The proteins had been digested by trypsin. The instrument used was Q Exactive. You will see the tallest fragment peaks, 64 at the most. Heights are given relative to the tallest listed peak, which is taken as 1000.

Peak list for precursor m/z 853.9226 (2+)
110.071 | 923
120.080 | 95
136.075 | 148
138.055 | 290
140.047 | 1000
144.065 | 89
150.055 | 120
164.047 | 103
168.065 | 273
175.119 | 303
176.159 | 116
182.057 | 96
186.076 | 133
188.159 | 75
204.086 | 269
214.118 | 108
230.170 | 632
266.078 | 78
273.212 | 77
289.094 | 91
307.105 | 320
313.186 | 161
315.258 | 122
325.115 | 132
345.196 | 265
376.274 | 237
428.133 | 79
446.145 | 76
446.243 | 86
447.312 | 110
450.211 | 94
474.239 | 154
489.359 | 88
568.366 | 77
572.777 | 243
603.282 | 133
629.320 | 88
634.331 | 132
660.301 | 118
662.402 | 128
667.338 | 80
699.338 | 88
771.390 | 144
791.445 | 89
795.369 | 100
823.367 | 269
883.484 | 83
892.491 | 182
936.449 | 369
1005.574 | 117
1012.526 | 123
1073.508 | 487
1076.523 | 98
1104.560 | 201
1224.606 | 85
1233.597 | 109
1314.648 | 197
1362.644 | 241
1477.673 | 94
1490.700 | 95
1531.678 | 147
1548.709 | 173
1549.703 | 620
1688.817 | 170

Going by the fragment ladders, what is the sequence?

Since the precursor at m/z 853.9226 has charge 2+, its neutral mass is 1705.831 Da.

y ladder as read from the C-terminus, with water plus a proton (19.018) as the base:
y1 175.119: +156.101 = R
y ion 450.211: +275.092 = possibly M(+15.99) + Q (order not shown)
y ion 634.331: +184.120 = possibly A + L/I (order not shown)
y ion 771.390: +137.059 = H
y ion 1104.560: +333.170 = a gap of unknown composition
y ion 1233.597: +129.037 = E
y ion 1362.644: +129.047 = E
Gap from the last y ion to MH+: 344.19 = D with the terminal +229.16

Here is the b series, read from the N-terminus and starting from a proton (1.007):
b1 345.196: +344.189 = D with the terminal +229.16
b2 474.239: +129.043 = E
b3 603.282: +129.043 = E
b4 660.301: +57.019 = G
b5 823.367: +163.066 = Y
b6 936.449: +113.082 = L/I
b7 1073.508: +137.059 = H
b ion 1314.648: +241.140 = possibly L/I + Q (order not shown)
Going from the last b ion to the whole peptide (MH+ minus water): 374.18 = a gap of unknown composition

From b 1314.648, y 450.211 and the neutral mass: 57.01 = G
From b 1314.648, y 175.119 and the neutral mass: 218.08 = possibly A + M(+15.99), or M + S (order not shown)

Partial sequence: (+229.16)-DEEGYLH<gap 184.120>G<gap 218.08>R. Mass does not tell L from I, so L stands for either.

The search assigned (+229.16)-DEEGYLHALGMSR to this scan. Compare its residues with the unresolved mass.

Gap 184.120 -> AL (184.121)
Gap 218.08 -> MS (218.073)
Calculated mass 1705.830 Da; observed 1705.831 Da.

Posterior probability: 99%
Assigned peaks: Imm-H (110.071); tag ion (230.170); b7 (1073.508); b6 (936.449); y1 (175.119); b5 (823.367); b1 (345.196); b8++ (572.777); y12 (1362.644); y10 (1104.560); b10 (1314.648); b2 (474.239); Imm-Y (136.075); y7 (771.390); b3 (603.282); y6 (634.331); b4 (660.301); y11 (1233.597); a5 (795.369); y4 (450.211); b9++ (629.320); a2 (446.243)